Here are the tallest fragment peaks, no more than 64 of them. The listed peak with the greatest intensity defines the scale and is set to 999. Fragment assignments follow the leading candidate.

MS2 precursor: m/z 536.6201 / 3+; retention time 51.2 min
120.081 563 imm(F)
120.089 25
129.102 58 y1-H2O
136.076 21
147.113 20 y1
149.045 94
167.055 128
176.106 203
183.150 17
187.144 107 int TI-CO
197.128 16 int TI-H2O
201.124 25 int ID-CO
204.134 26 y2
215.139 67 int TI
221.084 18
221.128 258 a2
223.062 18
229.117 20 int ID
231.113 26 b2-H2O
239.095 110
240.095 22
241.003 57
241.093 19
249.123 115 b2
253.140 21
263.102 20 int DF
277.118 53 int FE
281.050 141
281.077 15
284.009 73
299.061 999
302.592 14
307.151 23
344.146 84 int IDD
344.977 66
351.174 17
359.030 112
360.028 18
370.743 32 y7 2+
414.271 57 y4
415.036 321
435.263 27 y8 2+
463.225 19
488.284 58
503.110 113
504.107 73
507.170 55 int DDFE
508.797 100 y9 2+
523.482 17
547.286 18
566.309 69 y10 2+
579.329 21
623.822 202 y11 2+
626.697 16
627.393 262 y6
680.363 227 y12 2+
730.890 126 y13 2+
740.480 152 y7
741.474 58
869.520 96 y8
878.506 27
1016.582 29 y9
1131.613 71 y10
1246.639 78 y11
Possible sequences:
1. FTIDDFEIGRPLGK [almost certain]
Error: +1.8 ppm
Protein match: Aurora kinase B (AURKB, Q96GD4)
Location: 72-85
Organism: Homo sapiens
Precursor neutral mass: 1606.838 Da
Residues whose order the peaks leave open: G9-R10, P11-L12

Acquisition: The sample was prepared from Homo sapiens. Fragmented by HCD.